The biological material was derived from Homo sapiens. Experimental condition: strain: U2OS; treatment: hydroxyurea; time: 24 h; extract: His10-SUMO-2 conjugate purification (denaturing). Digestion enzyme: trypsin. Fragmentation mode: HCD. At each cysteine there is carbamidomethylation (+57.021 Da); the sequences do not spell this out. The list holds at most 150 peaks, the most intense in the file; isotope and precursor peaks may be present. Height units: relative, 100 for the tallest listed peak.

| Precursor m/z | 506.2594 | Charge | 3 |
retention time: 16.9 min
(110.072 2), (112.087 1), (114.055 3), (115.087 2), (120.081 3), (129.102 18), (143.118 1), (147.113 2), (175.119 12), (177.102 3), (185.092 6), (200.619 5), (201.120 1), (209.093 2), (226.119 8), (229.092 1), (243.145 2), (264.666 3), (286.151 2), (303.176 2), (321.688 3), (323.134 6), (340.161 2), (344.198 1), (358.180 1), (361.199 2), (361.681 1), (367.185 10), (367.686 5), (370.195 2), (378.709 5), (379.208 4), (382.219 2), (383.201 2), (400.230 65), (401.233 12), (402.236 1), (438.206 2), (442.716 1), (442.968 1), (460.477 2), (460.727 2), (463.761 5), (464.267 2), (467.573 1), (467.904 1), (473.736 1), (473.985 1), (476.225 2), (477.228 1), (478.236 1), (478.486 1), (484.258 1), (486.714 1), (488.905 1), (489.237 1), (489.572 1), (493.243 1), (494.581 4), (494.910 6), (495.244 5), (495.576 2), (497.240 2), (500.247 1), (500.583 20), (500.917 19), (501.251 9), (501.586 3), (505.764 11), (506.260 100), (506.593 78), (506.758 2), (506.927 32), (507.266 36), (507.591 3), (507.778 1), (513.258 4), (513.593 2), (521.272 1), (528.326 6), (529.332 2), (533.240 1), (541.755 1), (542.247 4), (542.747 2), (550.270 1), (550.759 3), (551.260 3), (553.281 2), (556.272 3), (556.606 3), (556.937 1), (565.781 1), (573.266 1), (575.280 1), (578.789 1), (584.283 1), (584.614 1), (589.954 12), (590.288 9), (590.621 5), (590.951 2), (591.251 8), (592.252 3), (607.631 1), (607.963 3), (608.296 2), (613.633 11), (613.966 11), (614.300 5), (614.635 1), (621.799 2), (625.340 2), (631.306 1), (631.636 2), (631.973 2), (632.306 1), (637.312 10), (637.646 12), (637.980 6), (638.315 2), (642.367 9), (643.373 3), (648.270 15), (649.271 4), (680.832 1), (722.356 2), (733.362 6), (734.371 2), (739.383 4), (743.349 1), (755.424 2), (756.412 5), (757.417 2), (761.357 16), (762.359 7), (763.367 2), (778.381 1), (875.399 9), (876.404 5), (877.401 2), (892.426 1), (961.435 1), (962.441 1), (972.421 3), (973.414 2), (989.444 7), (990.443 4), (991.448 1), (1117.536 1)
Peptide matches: {"GFRDDGLNNKPQR": "high, 99%"}
Modified residues: none; Precursor error: +1.4 ppm; Bonds covered: 10 of 12; From protein: MAX gene-associated protein (MGA, Q8IWI9); Species: Homo sapiens; Neutral mass: 1515.756 Da
What each peak is: 112.087 immonium R-NH3; 120.081 immonium F; 175.119 y1; 177.102 a2; 200.619 y3++; 201.120 y3++ 13C; 226.119 int(PQ); 229.092 int(NN); 243.145 int(NK); 264.666 y4++; 286.151 y2-NH3; 303.176 y2; 321.688 y5++; 361.199 b3; 370.195 y6-NH3++; 378.709 y6++; 379.208 y6++ 13C; 382.219 y3-H2O; 383.201 y3-NH3; 400.230 y3; 401.233 y3 13C; 402.236 y3 13C2; 438.206 b8++; 463.761 y8++; 464.267 y8++ 13C; 476.225 b4; 486.714 b9-NH3++; 500.583 precursor-NH3+++; 500.917 precursor-NH3+++ 13C; 501.251 precursor-NH3+++ 13C2; 501.586 precursor-NH3+++ 13C3; 506.260 precursor+++; 506.593 precursor+++ 13C; 506.927 precursor+++ 13C2; 507.266 precursor+++ 13C3; 521.272 y9++; 528.326 y4; 529.332 y4 13C; 550.270 b10-H2O++; 550.759 b10-NH3++; 551.260 b10-NH3++ 13C; 578.789 y10++; 591.251 b5; 592.252 b5 13C; 625.340 y5-NH3; 642.367 y5; 643.373 y5 13C; 648.270 b6; 649.271 b6 13C; 733.362 a7; 734.371 a7 13C; 739.383 y6-NH3; 743.349 b7-H2O; 756.412 y6; 757.417 y6 13C; 761.357 b7; 762.359 b7 13C; 763.367 b7 13C2; 875.399 b8; 876.404 b8 13C; 877.401 b8 13C2; 972.421 b9-NH3; 989.444 b9; 990.443 b9 13C; 991.448 b9 13C2; 1117.536 b10